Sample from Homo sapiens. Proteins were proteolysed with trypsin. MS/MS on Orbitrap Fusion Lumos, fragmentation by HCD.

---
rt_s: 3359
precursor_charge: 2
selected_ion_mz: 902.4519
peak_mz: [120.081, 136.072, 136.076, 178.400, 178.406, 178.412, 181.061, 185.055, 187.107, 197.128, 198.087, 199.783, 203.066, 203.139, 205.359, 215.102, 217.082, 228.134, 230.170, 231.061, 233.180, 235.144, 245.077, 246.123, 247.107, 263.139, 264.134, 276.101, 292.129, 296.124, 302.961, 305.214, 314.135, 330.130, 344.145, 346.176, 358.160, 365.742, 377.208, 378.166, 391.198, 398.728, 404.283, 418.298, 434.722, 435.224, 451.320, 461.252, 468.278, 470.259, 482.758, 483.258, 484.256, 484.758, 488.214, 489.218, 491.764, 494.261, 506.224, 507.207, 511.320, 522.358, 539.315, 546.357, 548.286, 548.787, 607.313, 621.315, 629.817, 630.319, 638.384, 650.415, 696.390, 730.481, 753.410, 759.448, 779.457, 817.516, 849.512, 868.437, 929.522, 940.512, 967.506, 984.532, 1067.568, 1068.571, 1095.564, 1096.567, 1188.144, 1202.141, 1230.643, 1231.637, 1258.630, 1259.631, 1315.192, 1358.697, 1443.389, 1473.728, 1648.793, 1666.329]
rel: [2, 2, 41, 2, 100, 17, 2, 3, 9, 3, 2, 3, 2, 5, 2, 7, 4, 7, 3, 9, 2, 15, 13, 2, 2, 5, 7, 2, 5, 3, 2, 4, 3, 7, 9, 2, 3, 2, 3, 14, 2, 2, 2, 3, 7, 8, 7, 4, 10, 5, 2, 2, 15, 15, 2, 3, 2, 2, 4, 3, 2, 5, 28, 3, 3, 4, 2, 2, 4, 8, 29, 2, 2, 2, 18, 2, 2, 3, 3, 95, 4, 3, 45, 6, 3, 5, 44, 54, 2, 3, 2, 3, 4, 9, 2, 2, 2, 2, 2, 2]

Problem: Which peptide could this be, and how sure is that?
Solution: (+304.21)-YAVDDVQYVDEIA
Match probability: 0.99

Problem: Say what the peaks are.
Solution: 136.076 (Y immonium), 203.139 (y2), 305.214 (tag ion), 330.130 (internal VDD), 344.145 (internal VDE), 358.160 (internal DEI), 378.166 (internal YVD), 391.198 (internal VQY), 468.278 (b1), 506.224 (internal DVQY), 507.207 (internal YVDE), 511.320 (a2), 539.315 (b2), 638.384 (b3), 753.410 (b4), 868.437 (b5), 967.506 (b6), 1067.568 (a7), 1095.564 (b7), 1096.567 (b7 isotope), 1258.630 (b8)

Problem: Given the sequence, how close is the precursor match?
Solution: The calculated m/z equals 902.4522; accordingly, the error equals -0.4 ppm.